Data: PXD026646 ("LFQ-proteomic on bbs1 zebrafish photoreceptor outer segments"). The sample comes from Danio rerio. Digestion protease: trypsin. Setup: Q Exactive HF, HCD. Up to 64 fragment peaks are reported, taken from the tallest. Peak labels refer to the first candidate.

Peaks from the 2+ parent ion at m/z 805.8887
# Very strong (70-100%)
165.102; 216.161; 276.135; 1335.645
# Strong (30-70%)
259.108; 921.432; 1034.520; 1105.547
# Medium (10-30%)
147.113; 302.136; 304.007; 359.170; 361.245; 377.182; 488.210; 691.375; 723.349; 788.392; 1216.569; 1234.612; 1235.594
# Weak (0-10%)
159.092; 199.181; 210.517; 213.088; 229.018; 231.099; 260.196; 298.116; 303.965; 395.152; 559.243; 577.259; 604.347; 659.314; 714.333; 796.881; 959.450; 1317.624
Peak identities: 147.113 (y1 +K), 260.196 (y2 +I), 361.245 (y3 +T), 604.347 (y5 +GW), 691.375 (y6 +S), 921.432 (y8 +DD), 1034.520 (y9 +L), 1105.547 (y10 +A), 1234.612 (y11 +E), 1335.645 (y12 +T), 276.135 (b2 +FQ), 377.182 (b3 +T), 577.259 (b5 +EA), 788.392 (y7-H2O), 1216.569 (y11-H2O), 1317.624 (y12-H2O), 659.314 (y12-H2O++), 723.349 (y13-H2O++), 259.108 (b2-NH3), 359.170 (b3-H2O), 488.210 (b4-H2O), 796.881 (prec-H2O++), 213.088 (TE-H2O internal), 231.099 (TE internal), 302.136 (TEA internal), 159.092 (imm W)
First choice: FQTEALDDSGWTIK
Conf.: high, 99%
Modified residues: none
Theoretical neutral mass: 1609.7624 Da
Precursor mass error: +0.3 ppm
Share of listed intensity explained: 73%
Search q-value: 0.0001
Protein: Rod cGMP-specific 3',5'-cyclic phosphodiesterase subunit beta isoform X1 (pde6b, A0AC58IAR7)
Residues: 369-382
Protein's organism: Danio rerio
Precursor neutral mass: 1609.763 Da
Residues the ladder does not order: F1-Q2, G10-W11